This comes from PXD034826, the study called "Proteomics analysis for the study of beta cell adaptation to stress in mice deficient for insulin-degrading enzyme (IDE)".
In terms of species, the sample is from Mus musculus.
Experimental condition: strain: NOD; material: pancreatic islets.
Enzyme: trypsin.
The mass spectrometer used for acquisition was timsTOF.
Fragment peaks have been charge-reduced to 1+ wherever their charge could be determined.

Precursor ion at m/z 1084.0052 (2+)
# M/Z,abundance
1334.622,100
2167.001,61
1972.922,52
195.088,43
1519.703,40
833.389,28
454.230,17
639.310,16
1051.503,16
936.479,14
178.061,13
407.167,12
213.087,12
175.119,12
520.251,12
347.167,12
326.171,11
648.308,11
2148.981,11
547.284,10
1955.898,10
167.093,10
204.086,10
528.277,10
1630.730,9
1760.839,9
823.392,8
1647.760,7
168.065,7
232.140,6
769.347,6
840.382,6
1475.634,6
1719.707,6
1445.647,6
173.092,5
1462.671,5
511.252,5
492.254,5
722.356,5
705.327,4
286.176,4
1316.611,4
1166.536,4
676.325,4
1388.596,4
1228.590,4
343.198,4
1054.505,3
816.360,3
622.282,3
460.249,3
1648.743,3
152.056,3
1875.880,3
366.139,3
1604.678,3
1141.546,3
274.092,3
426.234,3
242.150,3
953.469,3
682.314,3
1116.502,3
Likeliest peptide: GHPDLQGQPADDIFESIGDR (confident)
Modified residues: none
Bonds covered: 16 of 19
Protein: Protein ERGIC-53 (Lman1, Q9D0F3)
Species: Mus musculus
Measured neutral mass: 2165.996 Da
Annotation: 175.119 [y1], 347.167 [y3], 460.249 [y4], 547.284 [y5], 676.325 [y6], 823.392 [y7], 936.479 [y8], 1051.503 [y9], 1166.536 [y10], 1334.622 [y12], 1462.671 [y13], 1519.703 [y14], 1647.760 [y15], 1760.839 [y16], 1875.880 [y17], 1972.922 [y18], 195.088 [b2], 407.167 [b4], 520.251 [b5], 648.308 [b6], 705.327 [b7], 833.389 [b8], 1116.502 [b11], 1316.611 [y12-18], 1445.647 [y13-17], 1630.730 [y15-17], 1955.898 [y18-17], 816.360 [b8-17], 167.093 [a2], 492.254 [a5], 2167.001 [p], 213.087 [int. PD], 242.150 [int. LQ], 326.171 [int. PDL], 454.230 [int. PDLQ], 511.252 [int. PDLQG], 639.310 [int. PDLQGQ]